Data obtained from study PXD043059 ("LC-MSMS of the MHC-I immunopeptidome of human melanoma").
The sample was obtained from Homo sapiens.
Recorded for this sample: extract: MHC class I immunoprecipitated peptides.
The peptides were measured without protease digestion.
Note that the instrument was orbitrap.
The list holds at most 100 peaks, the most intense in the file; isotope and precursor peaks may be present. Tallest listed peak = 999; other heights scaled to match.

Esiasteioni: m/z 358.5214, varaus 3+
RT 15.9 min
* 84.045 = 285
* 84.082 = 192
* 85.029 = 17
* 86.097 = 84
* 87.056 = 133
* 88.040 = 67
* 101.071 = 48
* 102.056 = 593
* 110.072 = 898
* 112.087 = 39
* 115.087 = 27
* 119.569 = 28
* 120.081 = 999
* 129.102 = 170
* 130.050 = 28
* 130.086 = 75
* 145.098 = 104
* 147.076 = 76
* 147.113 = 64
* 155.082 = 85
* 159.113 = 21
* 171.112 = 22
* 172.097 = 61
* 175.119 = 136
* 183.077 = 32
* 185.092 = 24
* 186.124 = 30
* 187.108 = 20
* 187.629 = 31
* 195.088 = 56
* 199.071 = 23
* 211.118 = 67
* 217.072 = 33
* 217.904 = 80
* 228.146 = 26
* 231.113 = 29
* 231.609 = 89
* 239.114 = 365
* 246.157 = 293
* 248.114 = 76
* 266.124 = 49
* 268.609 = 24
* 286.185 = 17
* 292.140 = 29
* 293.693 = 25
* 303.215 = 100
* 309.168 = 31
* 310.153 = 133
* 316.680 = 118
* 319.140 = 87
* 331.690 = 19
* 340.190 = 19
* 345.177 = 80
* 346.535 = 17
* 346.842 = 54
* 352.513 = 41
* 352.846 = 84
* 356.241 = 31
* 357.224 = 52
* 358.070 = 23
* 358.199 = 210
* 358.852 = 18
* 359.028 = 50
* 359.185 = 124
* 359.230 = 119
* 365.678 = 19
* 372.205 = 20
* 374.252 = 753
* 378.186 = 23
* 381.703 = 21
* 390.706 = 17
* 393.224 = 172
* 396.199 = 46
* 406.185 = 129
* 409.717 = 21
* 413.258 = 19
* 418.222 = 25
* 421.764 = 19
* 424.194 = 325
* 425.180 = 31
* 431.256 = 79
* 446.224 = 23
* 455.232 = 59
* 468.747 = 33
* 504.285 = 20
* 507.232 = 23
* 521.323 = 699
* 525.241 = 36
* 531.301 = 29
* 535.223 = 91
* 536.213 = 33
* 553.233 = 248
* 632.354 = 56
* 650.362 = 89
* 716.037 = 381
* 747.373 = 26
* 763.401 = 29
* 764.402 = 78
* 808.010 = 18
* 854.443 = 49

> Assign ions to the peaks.
  147.113 y1 +K
  303.215 y2 +R
  374.252 y3 +A
  187.629 y3++
  521.323 y4 +F
  650.362 y5 +E
  764.402 y6 +N
  418.222 y7++ +A
  468.747 y8++ +T
  239.114 b2 +HT
  310.153 b3 +A
  424.194 b4 +N
  553.233 b5 +E
  129.102 y1-H2O
  130.086 y1-NH3
  286.185 y2-NH3
  356.241 y3-H2O
  504.285 y4-NH3
  632.354 y5-H2O
  316.680 y5-H2O++
  747.373 y6-NH3
  409.717 y7-NH3++
  292.140 b3-H2O
  406.185 b4-H2O
  535.223 b5-H2O
  536.213 b5-NH3
  268.609 b5-NH3++
  211.118 a2
  396.199 a4
  525.241 a5
  352.513 prec-H2O+++
  352.846 prec-NH3+++
  228.146 int. AR
  84.045 imm E-H2O
  84.082 imm K-NH3
  87.056 imm N
  102.056 imm E
  110.072 imm H
  112.087 imm R-NH3
  120.081 imm F

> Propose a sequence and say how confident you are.
HTANEFARK - near certain

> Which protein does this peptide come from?
Sorting nexin-18 (SNX18, Q96RF0), residues 447 to 455.

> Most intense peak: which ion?
m/z 120.081: imm F, the immonium ion of phenylalanine.

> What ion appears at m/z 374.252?
You are looking at y3 at m/z 374.252, which corresponds to the last 3 residues (ARK), charge 1+.

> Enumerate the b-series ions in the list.
b2, b3, b4 and b5.